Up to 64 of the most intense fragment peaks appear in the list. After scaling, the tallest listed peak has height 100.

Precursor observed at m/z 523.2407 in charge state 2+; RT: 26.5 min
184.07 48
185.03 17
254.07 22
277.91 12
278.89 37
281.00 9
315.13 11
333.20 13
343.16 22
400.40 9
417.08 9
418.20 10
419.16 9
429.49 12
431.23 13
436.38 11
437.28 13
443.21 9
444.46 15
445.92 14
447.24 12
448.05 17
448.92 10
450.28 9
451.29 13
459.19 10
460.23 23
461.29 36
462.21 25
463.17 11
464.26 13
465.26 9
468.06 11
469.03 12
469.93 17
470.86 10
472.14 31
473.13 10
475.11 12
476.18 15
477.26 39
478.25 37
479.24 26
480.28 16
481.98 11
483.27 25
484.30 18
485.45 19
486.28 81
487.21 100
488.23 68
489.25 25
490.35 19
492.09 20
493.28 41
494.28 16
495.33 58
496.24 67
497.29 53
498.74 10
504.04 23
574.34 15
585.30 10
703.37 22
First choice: VY[Phospho]ELQASR
Estimated confidence: 0.90
Modifications: phosphorylation on Y2
Monoisotopic mass: 1044.4641 Da
Explained intensity: 11%
Bonds covered: 4 of 7
Source protein: Eukaryotic translation initiation factor 3 subunit L (EIF3L, Q9Y262)
Residues: 71-78
Protein's organism: Homo sapiens
Measured neutral mass: 1044.467 Da
Stretches of unproven order: V1-Y2, A6-R8
Interpreted peaks:
333.20,y3
343.16,b2
461.29,y4
472.14,b3
473.13,b3 iso1
574.34,y5
585.30,b4
703.37,y6

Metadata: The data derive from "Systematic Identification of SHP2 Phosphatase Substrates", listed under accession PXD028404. organism=Homo sapiens. EGF-stimulated HEK293 cells; tryptic digestion; phosphopeptides enriched by PolyMAC after immunoprecipitation, or by PT66 pY antibody plus PolyMAC for global analysis; LC-MS/MS on LTQ Orbitrap Velos; Proteome Discoverer 2.2. Sample details: strain: HEK293 SHP2 knockout; material: cells; genotype: SHP2 C459S/D425A substrate-trapping mutant; treatment: EGF; extract: global, PT66 phosphotyrosine antibody and PolyMAC enrichment. The protein sample was treated with trypsin for digestion. Instrument = LTQ Orbitrap Velos; fragmentation = CID. Fragment tolerance: 0.5 m/z.